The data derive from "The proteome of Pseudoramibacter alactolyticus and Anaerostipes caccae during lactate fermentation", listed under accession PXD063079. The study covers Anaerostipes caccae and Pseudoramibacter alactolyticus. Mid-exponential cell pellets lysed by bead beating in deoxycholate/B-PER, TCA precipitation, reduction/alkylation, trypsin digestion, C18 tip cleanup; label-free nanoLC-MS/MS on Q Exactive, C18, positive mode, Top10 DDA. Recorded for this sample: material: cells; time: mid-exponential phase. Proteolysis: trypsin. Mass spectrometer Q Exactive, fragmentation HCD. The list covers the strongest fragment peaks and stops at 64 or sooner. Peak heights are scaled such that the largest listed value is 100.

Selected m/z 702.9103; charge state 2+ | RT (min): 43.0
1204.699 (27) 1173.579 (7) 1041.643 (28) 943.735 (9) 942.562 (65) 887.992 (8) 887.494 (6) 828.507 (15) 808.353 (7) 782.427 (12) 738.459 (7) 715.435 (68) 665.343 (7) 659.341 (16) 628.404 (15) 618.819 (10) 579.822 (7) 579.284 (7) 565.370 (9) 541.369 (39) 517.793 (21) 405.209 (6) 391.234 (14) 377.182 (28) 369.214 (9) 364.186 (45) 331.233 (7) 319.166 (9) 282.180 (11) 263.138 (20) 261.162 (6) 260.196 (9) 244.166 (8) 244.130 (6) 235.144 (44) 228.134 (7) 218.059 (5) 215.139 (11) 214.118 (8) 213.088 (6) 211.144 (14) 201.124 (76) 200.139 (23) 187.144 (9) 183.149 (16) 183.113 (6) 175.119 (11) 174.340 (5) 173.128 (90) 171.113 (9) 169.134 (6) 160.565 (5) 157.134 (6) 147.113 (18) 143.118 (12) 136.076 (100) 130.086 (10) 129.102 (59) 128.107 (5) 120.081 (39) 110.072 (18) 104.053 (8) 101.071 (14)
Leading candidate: TVYVNISSPIALK
Chance of being right: 99%
PTMs: none
Formula: C65H109N15O19
Matched intensity: 71%
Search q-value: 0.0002
From protein: 2-isopropylmalate synthase (leuA, B0MIX5)
Position in protein: 440-452
Taxon: Anaerostipes caccae
Precursor neutral mass: 1403.806 Da
Peak annotations:
- 129.10: y1-H2O+
- 130.09: y1-NH3+
- 136.08: immonium Y
- 147.11: y1+
- 173.13: a2+
- 183.11: b2-H2O+
- 183.15: PI-CO internal
- 200.14: NI-CO internal
- 201.12: b2+
- 211.14: PI internal
- 214.12: VN internal
- 228.13: NI internal
- 235.14: VY-CO internal
- 260.20: y2+
- 263.14: VY internal
- 282.18: PIA internal
- 331.23: y3+
- 364.19: b3+
- 369.21: SPIA internal
- 377.18: YVN internal
- 541.37: y5+
- 628.40: y6+
- 715.44: y7+
- 828.51: y8+
- 942.56: y9+
- 1041.64: y10+
- 1204.70: y11+